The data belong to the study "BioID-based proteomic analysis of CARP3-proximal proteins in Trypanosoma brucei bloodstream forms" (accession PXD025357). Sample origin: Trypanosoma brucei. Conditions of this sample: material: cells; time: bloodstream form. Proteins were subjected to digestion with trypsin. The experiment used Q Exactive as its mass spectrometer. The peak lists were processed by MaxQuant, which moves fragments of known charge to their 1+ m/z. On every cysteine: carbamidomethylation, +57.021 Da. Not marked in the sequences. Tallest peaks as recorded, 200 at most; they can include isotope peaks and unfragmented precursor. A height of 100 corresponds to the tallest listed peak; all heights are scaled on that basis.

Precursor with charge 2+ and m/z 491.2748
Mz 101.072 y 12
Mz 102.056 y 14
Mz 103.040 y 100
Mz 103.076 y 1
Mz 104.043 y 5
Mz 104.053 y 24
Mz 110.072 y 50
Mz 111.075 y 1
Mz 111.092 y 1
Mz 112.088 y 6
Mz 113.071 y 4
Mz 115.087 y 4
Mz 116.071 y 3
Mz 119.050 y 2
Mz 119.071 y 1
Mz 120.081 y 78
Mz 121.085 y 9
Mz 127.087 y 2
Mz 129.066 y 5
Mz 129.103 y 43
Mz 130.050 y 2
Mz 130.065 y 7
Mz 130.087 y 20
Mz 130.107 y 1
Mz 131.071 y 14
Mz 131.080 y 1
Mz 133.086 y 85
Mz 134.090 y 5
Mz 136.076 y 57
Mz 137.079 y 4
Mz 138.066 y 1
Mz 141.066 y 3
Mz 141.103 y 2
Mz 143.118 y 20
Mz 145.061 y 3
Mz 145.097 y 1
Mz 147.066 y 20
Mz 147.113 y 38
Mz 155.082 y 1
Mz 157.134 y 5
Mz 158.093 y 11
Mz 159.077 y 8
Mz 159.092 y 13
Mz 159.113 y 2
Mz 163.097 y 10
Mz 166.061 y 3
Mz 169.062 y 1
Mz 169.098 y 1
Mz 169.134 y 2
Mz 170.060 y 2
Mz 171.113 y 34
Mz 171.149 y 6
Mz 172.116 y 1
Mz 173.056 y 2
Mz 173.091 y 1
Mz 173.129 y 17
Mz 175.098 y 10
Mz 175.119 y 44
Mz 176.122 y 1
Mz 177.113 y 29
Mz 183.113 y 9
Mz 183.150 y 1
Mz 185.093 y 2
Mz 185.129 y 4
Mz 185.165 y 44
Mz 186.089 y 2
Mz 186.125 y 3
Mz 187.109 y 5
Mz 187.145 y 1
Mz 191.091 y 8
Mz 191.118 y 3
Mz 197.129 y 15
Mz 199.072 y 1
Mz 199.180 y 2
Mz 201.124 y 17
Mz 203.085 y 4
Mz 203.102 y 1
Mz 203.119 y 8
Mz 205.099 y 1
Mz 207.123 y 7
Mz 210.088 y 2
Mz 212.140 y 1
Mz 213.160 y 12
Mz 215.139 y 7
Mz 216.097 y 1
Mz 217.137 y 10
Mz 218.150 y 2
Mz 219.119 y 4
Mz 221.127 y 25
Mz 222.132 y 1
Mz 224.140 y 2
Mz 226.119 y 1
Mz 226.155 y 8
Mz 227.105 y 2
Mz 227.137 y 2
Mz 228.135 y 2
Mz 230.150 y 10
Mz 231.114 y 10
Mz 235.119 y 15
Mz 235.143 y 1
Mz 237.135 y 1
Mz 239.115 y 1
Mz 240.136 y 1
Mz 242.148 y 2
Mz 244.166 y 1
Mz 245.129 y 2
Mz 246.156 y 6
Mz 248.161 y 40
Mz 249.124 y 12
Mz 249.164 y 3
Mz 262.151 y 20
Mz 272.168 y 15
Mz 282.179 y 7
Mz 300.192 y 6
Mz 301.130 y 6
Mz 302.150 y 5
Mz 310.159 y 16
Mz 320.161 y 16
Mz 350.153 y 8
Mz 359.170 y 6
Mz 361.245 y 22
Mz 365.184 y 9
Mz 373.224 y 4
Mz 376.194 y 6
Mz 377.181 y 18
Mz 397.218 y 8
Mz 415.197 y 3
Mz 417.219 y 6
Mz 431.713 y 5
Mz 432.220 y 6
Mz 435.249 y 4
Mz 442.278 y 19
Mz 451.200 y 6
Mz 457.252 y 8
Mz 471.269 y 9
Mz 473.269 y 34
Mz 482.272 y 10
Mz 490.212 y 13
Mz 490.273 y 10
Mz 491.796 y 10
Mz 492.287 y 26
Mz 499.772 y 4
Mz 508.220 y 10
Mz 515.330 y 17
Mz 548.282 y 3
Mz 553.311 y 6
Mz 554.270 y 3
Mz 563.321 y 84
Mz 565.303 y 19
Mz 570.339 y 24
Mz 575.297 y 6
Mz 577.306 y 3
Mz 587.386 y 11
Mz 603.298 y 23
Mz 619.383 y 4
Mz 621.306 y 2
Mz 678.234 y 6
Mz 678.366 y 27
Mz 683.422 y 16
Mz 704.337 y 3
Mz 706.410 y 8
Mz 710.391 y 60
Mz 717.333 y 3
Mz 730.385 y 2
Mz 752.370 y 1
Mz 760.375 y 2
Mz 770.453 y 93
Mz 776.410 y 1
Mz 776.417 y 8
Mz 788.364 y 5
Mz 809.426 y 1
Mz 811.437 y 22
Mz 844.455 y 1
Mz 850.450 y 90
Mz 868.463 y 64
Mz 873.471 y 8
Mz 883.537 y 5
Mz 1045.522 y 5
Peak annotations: 104.053 = M immonium; 120.081 = F immonium; 121.085 = F immonium iso1; 129.103 = y1-H2O; 130.087 = y1-NH3; 143.118 = a2; 147.113 = y1; 171.113 = b2; 172.116 = b2 iso1; 230.150 = y2-H2O; 244.166 = a3; 248.161 = y2; 249.164 = y2 iso1; 302.150 = int. TFA-H2O; 320.161 = int. TFA; 350.153 = int. FAM; 361.245 = y3; 377.181 = int. GTFA; 397.218 = y7-H2O 2+; 417.219 = int. AMIT; 451.200 = int. TFAM; 482.272 = precursor-H2O 2+; 563.321 = y5; 603.298 = b6-H2O; 621.306 = b6; 710.391 = y6; 811.437 = y7; 850.450 = y8-H2O; 868.463 = y8
Peptide: LGTFAMITK
P(correct): 99%
Precursor error: -1.5 ppm | Share of listed intensity explained: 35% | Bond coverage: 7 of 8 | From protein: Acyltransferase, putative (Tb03.48K5.450, Q582Q3) | Protein positions: 217-225 | Organism: Trypanosoma brucei